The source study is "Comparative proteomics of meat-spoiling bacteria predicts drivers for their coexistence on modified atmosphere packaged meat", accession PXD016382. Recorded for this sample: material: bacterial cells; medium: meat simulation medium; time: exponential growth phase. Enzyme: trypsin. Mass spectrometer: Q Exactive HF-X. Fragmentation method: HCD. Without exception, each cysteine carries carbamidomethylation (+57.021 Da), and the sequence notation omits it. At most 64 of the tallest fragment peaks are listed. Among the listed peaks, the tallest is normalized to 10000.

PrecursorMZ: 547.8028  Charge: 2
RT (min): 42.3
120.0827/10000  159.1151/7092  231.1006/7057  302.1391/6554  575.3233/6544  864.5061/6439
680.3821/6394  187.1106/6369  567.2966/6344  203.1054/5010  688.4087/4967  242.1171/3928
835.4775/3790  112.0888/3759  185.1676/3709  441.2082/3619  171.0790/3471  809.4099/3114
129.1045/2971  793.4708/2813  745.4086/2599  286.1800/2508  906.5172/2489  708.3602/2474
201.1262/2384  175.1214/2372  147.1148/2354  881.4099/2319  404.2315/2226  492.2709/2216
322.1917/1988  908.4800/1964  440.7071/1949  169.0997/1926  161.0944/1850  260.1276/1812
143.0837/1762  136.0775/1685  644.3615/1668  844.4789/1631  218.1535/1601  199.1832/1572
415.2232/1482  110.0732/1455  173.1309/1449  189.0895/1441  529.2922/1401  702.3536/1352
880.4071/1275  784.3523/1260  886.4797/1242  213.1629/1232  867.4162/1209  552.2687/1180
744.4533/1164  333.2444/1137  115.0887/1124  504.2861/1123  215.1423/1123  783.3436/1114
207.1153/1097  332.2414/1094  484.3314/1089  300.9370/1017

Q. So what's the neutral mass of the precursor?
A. 1093.591 Da, i.e. (m/z − 1.00728) × 2.

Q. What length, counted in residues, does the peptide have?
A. The peptide has 10 residues.

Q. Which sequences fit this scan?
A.
* TEALLYAASR (confidence 99%)

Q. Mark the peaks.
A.
  231.1006 b2
  302.1391 b3
  864.5061 y8
  680.3821 y6
  567.2966 y5
  203.1054 a2
  112.0888 immonium R-NH3
  793.4708 y7
  175.1214 y1
  404.2315 y4
  136.0775 immonium Y
  415.2232 b4